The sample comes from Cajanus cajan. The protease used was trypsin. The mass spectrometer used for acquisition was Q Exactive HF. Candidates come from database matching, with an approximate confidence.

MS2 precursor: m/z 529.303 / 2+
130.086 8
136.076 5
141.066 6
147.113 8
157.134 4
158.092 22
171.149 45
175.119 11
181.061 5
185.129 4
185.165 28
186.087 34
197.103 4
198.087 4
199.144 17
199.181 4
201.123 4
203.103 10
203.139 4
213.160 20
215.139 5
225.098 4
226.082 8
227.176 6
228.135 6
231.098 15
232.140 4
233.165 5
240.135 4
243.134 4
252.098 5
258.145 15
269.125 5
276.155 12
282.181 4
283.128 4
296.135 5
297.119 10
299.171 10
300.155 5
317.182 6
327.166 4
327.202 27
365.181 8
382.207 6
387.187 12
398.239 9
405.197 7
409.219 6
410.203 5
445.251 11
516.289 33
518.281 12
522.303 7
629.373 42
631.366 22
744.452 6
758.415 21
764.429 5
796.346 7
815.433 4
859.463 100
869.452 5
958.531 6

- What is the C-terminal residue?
  Arginine, written R.

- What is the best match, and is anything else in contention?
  {"VVTELANVGR": "99%"}

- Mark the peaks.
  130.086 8 unassigned
136.076 5 unassigned
141.066 6 unassigned
147.113 8 unassigned
157.134 4 LA-28 internal
158.092 22 y1-17
171.149 45 a2
175.119 11 y1
181.061 5 unassigned
185.129 4 LA internal
185.165 28 unassigned
186.087 34 AN internal
197.103 4 unassigned
198.087 4 unassigned
199.144 17 b2
199.181 4 unassigned
201.123 4 VT internal
203.103 10 TE-28 internal
203.139 4 unassigned
213.160 20 unassigned
215.139 5 EL-28 internal
225.098 4 unassigned
226.082 8 unassigned
227.176 6 unassigned
228.135 6 unassigned
231.098 15 TE internal
232.140 4 y2
233.165 5 unassigned
240.135 4 unassigned
243.134 4 EL internal
252.098 5 unassigned
258.145 15 unassigned
269.125 5 unassigned
276.155 12 unassigned
282.181 4 b3-18
283.128 4 unassigned
296.135 5 unassigned
297.119 10 unassigned
299.171 10 LAN internal
300.155 5 unassigned
317.182 6 unassigned
327.166 4 unassigned
327.202 27 unassigned
365.181 8 unassigned
382.207 6 unassigned
387.187 12 unassigned
398.239 9 LANV internal
405.197 7 unassigned
409.219 6 unassigned
410.203 5 unassigned
445.251 11 y4
516.289 33 y5
518.281 12 unassigned
522.303 7 unassigned
629.373 42 y6
631.366 22 unassigned
744.452 6 unassigned
758.415 21 y7
764.429 5 unassigned
796.346 7 unassigned
815.433 4 unassigned
859.463 100 y8
869.452 5 unassigned
958.531 6 y9